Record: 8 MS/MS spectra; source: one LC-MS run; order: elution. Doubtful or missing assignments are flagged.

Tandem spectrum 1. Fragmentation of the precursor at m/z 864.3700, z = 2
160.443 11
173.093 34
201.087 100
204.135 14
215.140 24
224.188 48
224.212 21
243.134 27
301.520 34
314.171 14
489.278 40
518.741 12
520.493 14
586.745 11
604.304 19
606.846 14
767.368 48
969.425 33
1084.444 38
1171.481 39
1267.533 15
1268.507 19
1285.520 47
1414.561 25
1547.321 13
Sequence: AEIENSDSDYDREK[+57.0215], probability 65% or AEIENSDSDYDRE[+57.0215]K, probability 10% or other, probability 25%
The peaks do not settle the modification site.
Observed mass: 1726.725 Da
Peak assignments for the leading candidate:
b2: 201.087
y5: 767.368
y10: 1285.520
y3: 489.278
y9: 1171.481
y8: 1084.444
a2: 173.093
y7: 969.425
EI internal: 243.134
y11: 1414.561
EI-CO internal: 215.140
y4: 604.304
y10-NH3: 1268.507
y10-H2O: 1267.533
b3: 314.171
y1: 204.135

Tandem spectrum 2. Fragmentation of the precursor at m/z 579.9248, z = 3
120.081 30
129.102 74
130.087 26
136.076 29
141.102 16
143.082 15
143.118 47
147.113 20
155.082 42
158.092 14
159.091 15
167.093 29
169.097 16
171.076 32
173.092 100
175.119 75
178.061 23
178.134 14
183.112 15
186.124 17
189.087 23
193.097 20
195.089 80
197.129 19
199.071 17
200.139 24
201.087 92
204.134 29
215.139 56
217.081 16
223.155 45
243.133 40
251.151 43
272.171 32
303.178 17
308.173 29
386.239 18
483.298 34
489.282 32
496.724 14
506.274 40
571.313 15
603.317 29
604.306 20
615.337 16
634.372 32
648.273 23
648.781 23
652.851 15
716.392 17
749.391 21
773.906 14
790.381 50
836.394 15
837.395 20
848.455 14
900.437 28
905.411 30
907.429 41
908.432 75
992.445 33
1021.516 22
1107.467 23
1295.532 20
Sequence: AEIESTDSDWDRE[+57.0215]K, probability 65% or other, probability 35%
Observed mass: 1736.753 Da
Peak assignments:
a2: 173.092
b2: 201.087
y1-H2O: 129.102
y5: 790.381
y7: 992.445
y3: 489.282
y6: 905.411
y2 2+: 167.093
y1-NH3: 130.087
y10 2+: 648.273
y8: 1107.467
y10: 1295.532
y1: 147.113
y4: 604.306
imm W: 159.091
y7 2+: 496.724

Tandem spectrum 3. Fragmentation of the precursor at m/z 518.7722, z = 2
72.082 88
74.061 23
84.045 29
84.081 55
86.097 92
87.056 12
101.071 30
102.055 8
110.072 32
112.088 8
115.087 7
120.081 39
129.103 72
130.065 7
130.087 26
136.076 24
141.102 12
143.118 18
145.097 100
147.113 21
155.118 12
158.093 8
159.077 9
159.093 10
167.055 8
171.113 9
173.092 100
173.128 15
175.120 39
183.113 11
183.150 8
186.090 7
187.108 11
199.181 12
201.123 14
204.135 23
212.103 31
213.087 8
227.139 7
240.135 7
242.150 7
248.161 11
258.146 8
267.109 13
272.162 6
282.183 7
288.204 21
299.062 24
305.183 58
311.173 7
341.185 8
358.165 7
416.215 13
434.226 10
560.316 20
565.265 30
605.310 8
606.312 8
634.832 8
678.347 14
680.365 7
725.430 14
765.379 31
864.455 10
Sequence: TAVSIME[+57.0215]TK, probability 65% or TAVSIMETK[+57.0215], probability 5% or other, probability 30%
The peaks do not settle the modification site.
Observed mass: 1035.530 Da
Peak assignments for the leading candidate:
b2: 173.092
a2: 145.097
imm L/I: 86.097
imm V: 72.082
y1-H2O: 129.103
imm K-NH3: 84.081
y6: 765.379
y4: 565.265
y1-NH3: 130.087
a1: 74.061
y1: 147.113
AV-CO internal: 143.118
SI-CO internal: 173.128
SI internal: 201.123
y5: 678.347
y3-H2O: 416.215
y2: 248.161
VS internal: 187.108
SI-H2O internal: 183.113
y3: 434.226
y7: 864.455
AV internal: 171.113
b4-H2O: 341.185
AVS internal: 258.146
AVS-H2O internal: 240.135
b3: 272.162

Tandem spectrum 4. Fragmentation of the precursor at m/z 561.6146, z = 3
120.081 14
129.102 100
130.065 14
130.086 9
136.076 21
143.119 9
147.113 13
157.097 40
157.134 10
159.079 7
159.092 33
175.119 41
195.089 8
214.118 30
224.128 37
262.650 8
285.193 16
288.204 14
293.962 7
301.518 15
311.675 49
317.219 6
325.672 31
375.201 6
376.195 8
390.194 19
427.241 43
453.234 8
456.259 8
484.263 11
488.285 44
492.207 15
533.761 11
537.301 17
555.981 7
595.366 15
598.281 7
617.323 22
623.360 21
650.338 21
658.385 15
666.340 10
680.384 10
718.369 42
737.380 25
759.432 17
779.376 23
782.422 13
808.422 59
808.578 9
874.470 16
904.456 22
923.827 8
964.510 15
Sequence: unknown
Observed mass: 1681.822 Da

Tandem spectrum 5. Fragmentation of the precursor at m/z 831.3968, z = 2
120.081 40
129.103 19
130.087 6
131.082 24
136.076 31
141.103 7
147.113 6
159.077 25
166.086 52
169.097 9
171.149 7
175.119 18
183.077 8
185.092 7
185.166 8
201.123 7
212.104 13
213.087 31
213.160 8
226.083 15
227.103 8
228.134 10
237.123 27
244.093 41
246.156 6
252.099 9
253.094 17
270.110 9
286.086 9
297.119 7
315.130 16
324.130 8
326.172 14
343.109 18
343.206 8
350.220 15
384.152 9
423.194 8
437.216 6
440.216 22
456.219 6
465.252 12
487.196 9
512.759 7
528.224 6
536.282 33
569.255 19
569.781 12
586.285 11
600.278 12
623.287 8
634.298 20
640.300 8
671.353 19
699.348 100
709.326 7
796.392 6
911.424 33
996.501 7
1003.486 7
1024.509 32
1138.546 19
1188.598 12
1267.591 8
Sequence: VLHDAYPDLNEASAF, probability 99%
Mods: none
Elemental formula: C75H108N18O25
Error: +3.5 ppm
Explained intensity: 74%
Observed mass: 1660.779 Da
Peak assignments:
b6: 699.348
y1: 166.086
NE internal: 244.093
imm F: 120.081
b5: 536.282
b8: 911.424
b9: 1024.509
PD internal: 213.087
imm Y: 136.076
y2: 237.123
AS internal: 159.077
AS-CO internal: 131.082
PDLN internal: 440.216
b11 2+: 634.298
a6: 671.353
PDLNE internal: 569.255
b10: 1138.546
HD internal: 253.094
NEA internal: 315.130
NE-H2O internal: 226.083
b3: 350.220
PDL internal: 326.172
b10 2+: 569.781
b4: 465.252
LN internal: 228.134
HDAY internal: 487.196
b2: 213.160
b11: 1267.591
HDA internal: 324.130
a2: 185.166
PD-CO internal: 185.092
b9 2+: 512.759
NEA-H2O internal: 297.119
b7: 796.392
b8 2+: 456.219
LHDA internal: 437.216

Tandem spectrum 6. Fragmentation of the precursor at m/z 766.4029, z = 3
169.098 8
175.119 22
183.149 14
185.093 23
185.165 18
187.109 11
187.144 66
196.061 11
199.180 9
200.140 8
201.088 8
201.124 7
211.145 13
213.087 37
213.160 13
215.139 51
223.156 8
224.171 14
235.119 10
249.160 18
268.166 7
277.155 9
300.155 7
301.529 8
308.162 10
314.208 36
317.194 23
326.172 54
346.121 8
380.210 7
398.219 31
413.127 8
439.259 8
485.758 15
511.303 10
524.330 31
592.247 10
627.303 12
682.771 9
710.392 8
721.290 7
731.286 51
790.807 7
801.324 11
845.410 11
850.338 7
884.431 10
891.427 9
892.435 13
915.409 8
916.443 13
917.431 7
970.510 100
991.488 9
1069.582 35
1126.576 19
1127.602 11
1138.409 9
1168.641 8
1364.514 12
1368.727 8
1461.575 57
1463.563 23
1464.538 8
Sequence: TIVIAEEGDEAVVPYADHLVR at M+1, probability 90%
Mods: none
Elemental formula: C102H162N26O34
Explained intensity: 35%
Observed mass: 2296.187 Da (M+1 peak)
Peak assignments:
y8: 970.510
a2: 187.144
b2: 215.139
b3: 314.208
y9: 1069.582
y4: 524.330
y1: 175.119
y8 2+: 485.758
y16-NH3 2+: 891.427
y6: 710.392
y12: 1368.727
y10: 1168.641
EAV internal: 300.155

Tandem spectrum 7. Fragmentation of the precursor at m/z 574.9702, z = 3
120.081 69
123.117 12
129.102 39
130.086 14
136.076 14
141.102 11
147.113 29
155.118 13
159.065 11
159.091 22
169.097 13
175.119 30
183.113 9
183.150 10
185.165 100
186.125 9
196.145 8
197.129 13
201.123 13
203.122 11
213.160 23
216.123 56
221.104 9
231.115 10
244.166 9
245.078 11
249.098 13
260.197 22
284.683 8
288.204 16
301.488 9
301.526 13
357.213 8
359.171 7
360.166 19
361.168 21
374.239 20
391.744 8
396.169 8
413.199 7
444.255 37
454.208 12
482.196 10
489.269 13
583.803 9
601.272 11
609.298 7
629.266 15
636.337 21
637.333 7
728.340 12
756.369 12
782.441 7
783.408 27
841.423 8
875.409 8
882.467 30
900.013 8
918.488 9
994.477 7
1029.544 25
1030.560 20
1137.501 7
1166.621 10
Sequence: VLTDQHFVFFN[+0.9840]NLK, probability 95%
Mods: deamidation on N11
Elemental formula: C82H119N19O22
Error: +6.4 ppm
Explained intensity: 44%
Observed mass: 1721.889 Da
Peak assignments:
a2: 185.165
imm F: 120.081
y1-H2O: 129.102
y7: 882.467
y1: 147.113
y6: 783.408
y8: 1029.544
b2: 213.160
y2: 260.197
y5: 636.337
y3: 374.239
y1-NH3: 130.086
y4: 489.269
y9: 1166.621
y9 2+: 583.803
b7: 841.423
y3-NH3: 357.213
b10-NH3 2+: 609.298

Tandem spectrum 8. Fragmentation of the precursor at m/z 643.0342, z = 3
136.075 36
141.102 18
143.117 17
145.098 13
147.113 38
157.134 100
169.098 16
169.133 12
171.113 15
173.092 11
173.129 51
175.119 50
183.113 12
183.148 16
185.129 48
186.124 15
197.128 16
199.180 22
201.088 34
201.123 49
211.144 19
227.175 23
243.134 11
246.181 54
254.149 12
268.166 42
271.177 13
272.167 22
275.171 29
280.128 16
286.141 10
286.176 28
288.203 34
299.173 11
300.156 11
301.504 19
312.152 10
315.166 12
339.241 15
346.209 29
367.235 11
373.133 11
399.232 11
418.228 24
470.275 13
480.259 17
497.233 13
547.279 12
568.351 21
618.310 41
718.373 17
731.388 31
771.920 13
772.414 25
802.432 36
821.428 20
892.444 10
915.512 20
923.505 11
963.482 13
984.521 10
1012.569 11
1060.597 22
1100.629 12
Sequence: ALTVAELEK[+57.0215]LAIAEGDVK, probability 70% or other, probability 30%
Observed mass: 1926.081 Da
Peak assignments:
a2: 157.134
y2: 246.181
b2: 185.129
b3-H2O: 268.166
y6: 618.310
y1: 147.113
y8: 802.432
y7: 731.388
b3: 286.176
y4: 418.228
y9: 915.512
y14 2+: 771.920
y10: 1100.629
y5: 547.279
VAE internal: 300.156
b4-H2O: 367.235
AEGD internal: 373.133
b9: 1012.569

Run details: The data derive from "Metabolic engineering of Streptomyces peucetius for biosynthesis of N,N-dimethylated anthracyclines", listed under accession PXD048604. The sample was prepared from Streptomyces peucetius subsp. caesius. Protein cleavage by trypsin. Mass spectrometer Q Exactive HF, fragmentation HCD.